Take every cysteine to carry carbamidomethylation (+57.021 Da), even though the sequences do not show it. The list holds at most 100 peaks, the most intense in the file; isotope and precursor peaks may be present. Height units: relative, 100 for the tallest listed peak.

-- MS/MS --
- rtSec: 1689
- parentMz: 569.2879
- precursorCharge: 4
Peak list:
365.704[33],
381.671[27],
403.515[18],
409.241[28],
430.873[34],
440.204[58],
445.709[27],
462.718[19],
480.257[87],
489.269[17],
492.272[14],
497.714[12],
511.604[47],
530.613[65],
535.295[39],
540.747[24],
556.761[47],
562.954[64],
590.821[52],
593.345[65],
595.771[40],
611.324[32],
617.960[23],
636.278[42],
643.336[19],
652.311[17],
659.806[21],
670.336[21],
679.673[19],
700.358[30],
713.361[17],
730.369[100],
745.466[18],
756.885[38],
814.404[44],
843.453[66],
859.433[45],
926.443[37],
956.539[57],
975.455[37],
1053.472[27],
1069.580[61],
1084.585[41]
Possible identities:
1) THAISHDAGYHQLISHW[Dioxidation]LR, 85%
Modifications: dioxidation on W17 | Elemental formula: C101H148N32O29 | Precursor mass error: +5.9 ppm | Backbone bonds with an ion: 10 of 18 | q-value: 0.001 | Precursor neutral mass: 2273.122 Da
What each peak is: 440.204 is b12+++; 445.709 is b9++; 595.771 is b11++; 611.324 is y9++; 617.960 is y15+++; 643.336 is y4; 659.806 is b12++; 730.369 is y5; 756.885 is y12++; 814.404 is y13++; 843.453 is y6; 926.443 is y15++; 956.539 is y7; 1053.472 is b10; 1084.585 is y8

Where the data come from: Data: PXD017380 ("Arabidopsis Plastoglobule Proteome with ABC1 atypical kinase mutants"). The biological source of the sample is Arabidopsis thaliana. The sample: strain: Col-0; time: 2.5 weeks growth; medium: soil, 16 hour photoperiod. Cleavage enzyme: trypsin. Mass spectrometer used: Q Exactive.